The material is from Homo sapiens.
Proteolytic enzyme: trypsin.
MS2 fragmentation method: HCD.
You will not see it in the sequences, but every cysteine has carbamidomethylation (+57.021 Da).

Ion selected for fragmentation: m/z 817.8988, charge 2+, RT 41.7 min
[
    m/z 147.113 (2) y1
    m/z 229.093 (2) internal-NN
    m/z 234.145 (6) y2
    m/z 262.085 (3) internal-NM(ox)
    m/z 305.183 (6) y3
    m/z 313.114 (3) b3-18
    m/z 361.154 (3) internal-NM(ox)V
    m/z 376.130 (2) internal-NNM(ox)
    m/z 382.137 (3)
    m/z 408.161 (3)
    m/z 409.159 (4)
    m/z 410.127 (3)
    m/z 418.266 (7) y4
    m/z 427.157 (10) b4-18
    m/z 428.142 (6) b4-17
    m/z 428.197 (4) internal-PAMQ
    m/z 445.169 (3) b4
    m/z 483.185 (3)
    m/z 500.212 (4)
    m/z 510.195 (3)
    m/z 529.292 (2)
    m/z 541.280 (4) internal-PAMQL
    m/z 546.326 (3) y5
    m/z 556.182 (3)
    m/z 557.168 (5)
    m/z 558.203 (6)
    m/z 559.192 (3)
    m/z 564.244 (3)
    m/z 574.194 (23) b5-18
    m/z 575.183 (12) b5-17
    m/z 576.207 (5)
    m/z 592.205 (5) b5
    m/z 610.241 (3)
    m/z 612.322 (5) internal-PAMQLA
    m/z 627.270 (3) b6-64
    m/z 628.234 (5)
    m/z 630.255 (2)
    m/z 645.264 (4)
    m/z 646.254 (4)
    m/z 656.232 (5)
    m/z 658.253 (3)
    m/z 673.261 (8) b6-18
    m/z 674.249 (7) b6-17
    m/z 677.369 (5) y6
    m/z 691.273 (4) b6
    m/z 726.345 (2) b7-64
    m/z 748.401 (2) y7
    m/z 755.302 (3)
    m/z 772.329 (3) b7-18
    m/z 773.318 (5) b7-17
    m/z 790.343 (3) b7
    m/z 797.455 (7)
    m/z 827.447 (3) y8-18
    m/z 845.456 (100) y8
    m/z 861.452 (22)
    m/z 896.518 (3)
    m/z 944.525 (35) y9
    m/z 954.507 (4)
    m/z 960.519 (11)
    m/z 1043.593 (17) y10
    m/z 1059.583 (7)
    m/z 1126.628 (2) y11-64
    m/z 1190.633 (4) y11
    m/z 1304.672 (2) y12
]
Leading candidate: ESNNM(ox)VVPAMQLASK (almost certain)
From protein: MAU2 chromatid cohesion factor homolog (MAU2, Q9Y6X3); Residues: 517-531